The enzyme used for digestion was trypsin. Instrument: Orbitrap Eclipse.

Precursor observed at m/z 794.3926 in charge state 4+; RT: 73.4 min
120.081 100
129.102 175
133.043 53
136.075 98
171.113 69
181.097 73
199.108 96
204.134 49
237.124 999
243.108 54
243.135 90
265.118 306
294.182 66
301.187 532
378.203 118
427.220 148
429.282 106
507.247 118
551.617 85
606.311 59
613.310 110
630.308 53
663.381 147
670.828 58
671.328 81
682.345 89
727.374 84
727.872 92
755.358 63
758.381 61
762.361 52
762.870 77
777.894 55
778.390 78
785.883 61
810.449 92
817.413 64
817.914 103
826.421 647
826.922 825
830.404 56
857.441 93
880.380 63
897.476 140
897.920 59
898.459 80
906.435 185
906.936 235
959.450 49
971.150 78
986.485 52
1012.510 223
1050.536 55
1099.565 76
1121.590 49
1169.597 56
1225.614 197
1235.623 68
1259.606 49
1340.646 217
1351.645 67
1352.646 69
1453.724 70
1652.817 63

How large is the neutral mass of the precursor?
From (m/z − 1.00728) × 4 we get 3173.541 Da.

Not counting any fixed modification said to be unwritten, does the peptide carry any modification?
Yes. The peptide carries the following: carbamidomethylation on C14.

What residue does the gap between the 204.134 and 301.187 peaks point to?
gap=97.053; residue=proline (P); residue mass=97.053

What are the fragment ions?
y2 204.134
y3 301.187
y4 429.282
y6 663.381
y7 810.449
y8 897.476
y9 1012.510
y12 1225.614
y12^2+ 613.310
y13 1340.646
y13^2+ 670.828
y14 1453.724
y14^2+ 727.374
y15^2+ 777.894
y16^2+ 826.421
y17^2+ 906.435
b2 265.118
b3 378.203
b4 507.247
b5 606.311
b10 1050.536
b11 1121.590
b12 1235.623
b13^2+ 682.345
b14^2+ 762.361
y1-H2O 129.102
y16-H2O^2+ 817.413
y16-NH3^2+ 817.914
y17-NH3^2+ 897.920
a2 237.124
internal PT-CO 171.113
internal PT-H2O 181.097
internal PT 199.108
internal NQ 243.108
internal LE 243.135
internal PTID 427.220
Imm-F 120.081
Imm-C(cam) 133.043
Imm-Y 136.075
y13^2+ iso1 671.328
y14^2+ iso1 727.872
b14^2+ iso1 762.870
y15^2+ iso1 778.390
y16^2+ iso1 826.922
y17^2+ iso1 906.936

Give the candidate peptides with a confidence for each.
TYLEVKGTGTANQC(cam)PTIDGGVDSFSFKPGK (prob. 0.99)

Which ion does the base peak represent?
The ion at m/z 237.124 is a2, corresponding to the first 2 residues (TY), charge 1+, minus CO.

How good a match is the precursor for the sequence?
A theoretical m/z of 794.3908 puts the error at +2.3 ppm.

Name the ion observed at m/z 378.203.
For m/z 378.203, the assignment is b3: the first 3 residues (TYL), charge 1+.

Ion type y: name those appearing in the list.
y2, y3, y4, y6, y7, y8, y9, y12, y13, y14, y15, y16 and y17.